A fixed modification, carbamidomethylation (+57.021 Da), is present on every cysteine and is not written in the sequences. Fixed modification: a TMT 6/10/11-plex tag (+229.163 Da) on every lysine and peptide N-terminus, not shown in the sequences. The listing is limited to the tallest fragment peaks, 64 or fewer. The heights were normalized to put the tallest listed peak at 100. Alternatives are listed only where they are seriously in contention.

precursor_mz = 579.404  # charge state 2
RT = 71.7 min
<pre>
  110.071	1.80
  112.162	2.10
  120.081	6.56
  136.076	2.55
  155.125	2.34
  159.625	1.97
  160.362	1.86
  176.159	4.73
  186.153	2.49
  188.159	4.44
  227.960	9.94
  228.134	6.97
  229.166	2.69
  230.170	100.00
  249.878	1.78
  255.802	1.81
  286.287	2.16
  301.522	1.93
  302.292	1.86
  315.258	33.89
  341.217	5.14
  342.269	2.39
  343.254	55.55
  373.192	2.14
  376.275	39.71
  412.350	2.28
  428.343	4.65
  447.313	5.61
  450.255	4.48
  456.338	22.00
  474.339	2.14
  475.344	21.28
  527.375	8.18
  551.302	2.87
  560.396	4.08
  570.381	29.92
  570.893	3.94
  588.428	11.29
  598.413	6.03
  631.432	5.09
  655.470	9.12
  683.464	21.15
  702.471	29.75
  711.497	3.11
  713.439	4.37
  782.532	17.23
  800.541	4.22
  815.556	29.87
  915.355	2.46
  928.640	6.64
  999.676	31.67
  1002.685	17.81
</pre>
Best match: LIAAIAK (0.60); else ILAAIAK (0.35)
Mass alone cannot separate the I and L versions.
Neutral mass: 1156.793 Da
Explained peaks (best match):
tag ion: 230.170
a1: 315.258
b1: 343.254
y1: 376.275
a2: 428.343
y2: 447.313
b2: 456.338
b3: 527.375
y3: 560.396
precursor-NH3^2+: 570.893
b4: 598.413
y4: 631.432
y5: 702.471
b5: 711.497
b6: 782.532
y6: 815.556

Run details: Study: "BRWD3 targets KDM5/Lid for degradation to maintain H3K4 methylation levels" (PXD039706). Origin (species): Drosophila melanogaster. Digestion was done with trypsin. Acquisition details: instrument Orbitrap Fusion, fragmentation HCD.